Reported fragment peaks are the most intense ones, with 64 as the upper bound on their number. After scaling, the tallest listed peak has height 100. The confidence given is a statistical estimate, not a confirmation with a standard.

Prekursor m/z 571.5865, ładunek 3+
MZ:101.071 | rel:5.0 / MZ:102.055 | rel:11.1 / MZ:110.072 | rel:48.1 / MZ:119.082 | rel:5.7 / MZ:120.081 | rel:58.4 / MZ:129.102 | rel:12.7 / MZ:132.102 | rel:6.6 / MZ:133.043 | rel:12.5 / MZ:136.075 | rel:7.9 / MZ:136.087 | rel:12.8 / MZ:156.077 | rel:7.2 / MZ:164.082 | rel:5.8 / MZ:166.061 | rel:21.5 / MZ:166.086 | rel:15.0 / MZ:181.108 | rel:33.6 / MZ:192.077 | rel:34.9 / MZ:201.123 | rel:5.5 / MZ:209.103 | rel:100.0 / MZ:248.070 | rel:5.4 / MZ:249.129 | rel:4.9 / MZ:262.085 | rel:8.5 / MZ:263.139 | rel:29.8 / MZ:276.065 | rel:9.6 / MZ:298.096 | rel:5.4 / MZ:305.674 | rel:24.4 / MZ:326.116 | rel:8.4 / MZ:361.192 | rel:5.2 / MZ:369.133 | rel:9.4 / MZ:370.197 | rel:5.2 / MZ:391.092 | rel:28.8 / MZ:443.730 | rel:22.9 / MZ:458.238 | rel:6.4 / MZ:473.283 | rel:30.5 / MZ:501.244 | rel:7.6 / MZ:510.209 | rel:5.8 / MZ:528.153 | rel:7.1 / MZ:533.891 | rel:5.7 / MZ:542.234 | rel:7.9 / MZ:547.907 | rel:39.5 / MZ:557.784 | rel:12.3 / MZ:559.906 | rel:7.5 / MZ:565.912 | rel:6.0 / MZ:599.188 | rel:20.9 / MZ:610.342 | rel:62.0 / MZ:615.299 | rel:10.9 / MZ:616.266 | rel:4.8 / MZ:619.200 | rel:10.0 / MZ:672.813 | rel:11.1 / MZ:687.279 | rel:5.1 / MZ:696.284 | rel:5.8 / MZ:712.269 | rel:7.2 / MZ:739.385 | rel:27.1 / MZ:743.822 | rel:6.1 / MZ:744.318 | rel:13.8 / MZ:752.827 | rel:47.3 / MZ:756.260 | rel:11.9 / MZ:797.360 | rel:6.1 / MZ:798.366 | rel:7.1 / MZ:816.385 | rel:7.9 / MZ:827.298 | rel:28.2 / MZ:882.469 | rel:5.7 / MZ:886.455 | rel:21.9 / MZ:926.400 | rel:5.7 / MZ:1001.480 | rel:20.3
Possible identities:
1. AHC[+57.0215]DDLDFEHRQGL 0.99
Chemical formula: C71H105N23O25S | Mass error: +0.2 ppm | Bonds covered: 11 of 13 | Organism: Homo sapiens | Neutral mass: 1711.738 Da
Fragment assignments:
MZ:101.071 | rel:5.0 | ann:imm Q / MZ:102.055 | rel:11.1 | ann:imm E / MZ:110.072 | rel:48.1 | ann:imm H / MZ:119.082 | rel:5.7 | ann:none / MZ:120.081 | rel:58.4 | ann:imm F / MZ:129.102 | rel:12.7 | ann:none / MZ:132.102 | rel:6.6 | ann:y1 / MZ:133.043 | rel:12.5 | ann:imm C(cam) / MZ:136.075 | rel:7.9 | ann:none / MZ:136.087 | rel:12.8 | ann:none / MZ:156.077 | rel:7.2 | ann:none / MZ:164.082 | rel:5.8 | ann:none / MZ:166.061 | rel:21.5 | ann:none / MZ:166.086 | rel:15.0 | ann:none / MZ:181.108 | rel:33.6 | ann:a2 / MZ:192.077 | rel:34.9 | ann:none / MZ:201.123 | rel:5.5 | ann:none / MZ:209.103 | rel:100.0 | ann:b2 / MZ:248.070 | rel:5.4 | ann:internal C[+57.0215]D-CO / MZ:249.129 | rel:4.9 | ann:none / MZ:262.085 | rel:8.5 | ann:none / MZ:263.139 | rel:29.8 | ann:none / MZ:276.065 | rel:9.6 | ann:internal C[+57.0215]D / MZ:298.096 | rel:5.4 | ann:internal HC[+57.0215] / MZ:305.674 | rel:24.4 | ann:y5++ / MZ:326.116 | rel:8.4 | ann:none / MZ:361.192 | rel:5.2 | ann:y6-H2O++ / MZ:369.133 | rel:9.4 | ann:b3 / MZ:370.197 | rel:5.2 | ann:y6++ / MZ:391.092 | rel:28.8 | ann:internal C[+57.0215]DD / MZ:443.730 | rel:22.9 | ann:y7++ / MZ:458.238 | rel:6.4 | ann:none / MZ:473.283 | rel:30.5 | ann:y4 / MZ:501.244 | rel:7.6 | ann:y8++ / MZ:510.209 | rel:5.8 | ann:none / MZ:528.153 | rel:7.1 | ann:internal HC[+57.0215]DD / MZ:533.891 | rel:5.7 | ann:none / MZ:542.234 | rel:7.9 | ann:none / MZ:547.907 | rel:39.5 | ann:y13+++ / MZ:557.784 | rel:12.3 | ann:y9++ / MZ:559.906 | rel:7.5 | ann:none / MZ:565.912 | rel:6.0 | ann:p-NH3+++ / MZ:599.188 | rel:20.9 | ann:b5 / MZ:610.342 | rel:62.0 | ann:y5 / MZ:615.299 | rel:10.9 | ann:y10++ / MZ:616.266 | rel:4.8 | ann:none / MZ:619.200 | rel:10.0 | ann:none / MZ:672.813 | rel:11.1 | ann:y11++ / MZ:687.279 | rel:5.1 | ann:none / MZ:696.284 | rel:5.8 | ann:none / MZ:712.269 | rel:7.2 | ann:b6 / MZ:739.385 | rel:27.1 | ann:y6 / MZ:743.822 | rel:6.1 | ann:y12-H2O++ / MZ:744.318 | rel:13.8 | ann:y12-NH3++ / MZ:752.827 | rel:47.3 | ann:y12++ / MZ:756.260 | rel:11.9 | ann:none / MZ:797.360 | rel:6.1 | ann:none / MZ:798.366 | rel:7.1 | ann:none / MZ:816.385 | rel:7.9 | ann:none / MZ:827.298 | rel:28.2 | ann:b7 / MZ:882.469 | rel:5.7 | ann:none / MZ:886.455 | rel:21.9 | ann:y7 / MZ:926.400 | rel:5.7 | ann:none / MZ:1001.480 | rel:20.3 | ann:y8
Probably co-isolated: GGTEDRLSC[+57.0215]F (2+, m/z 571.25): y1 166.086, y2 326.116, b6 616.266, y6 797.360, b8 816.385, y7 926.400

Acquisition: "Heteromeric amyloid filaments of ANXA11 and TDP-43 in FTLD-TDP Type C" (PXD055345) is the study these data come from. Material from Homo sapiens was analysed. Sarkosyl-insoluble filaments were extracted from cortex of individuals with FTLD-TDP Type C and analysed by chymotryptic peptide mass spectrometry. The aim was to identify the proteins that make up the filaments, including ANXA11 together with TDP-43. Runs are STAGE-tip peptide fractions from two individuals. Experimental condition: material: prefrontal cortex, sarkosyl-insoluble filament extract; clinical group: FTLD-TDP type C; extract: sarkosyl-insoluble, chymotrypsin digest; fraction: 1. Proteolysis: chymotrypsin. MS/MS on Q Exactive Plus, fragmentation by HCD.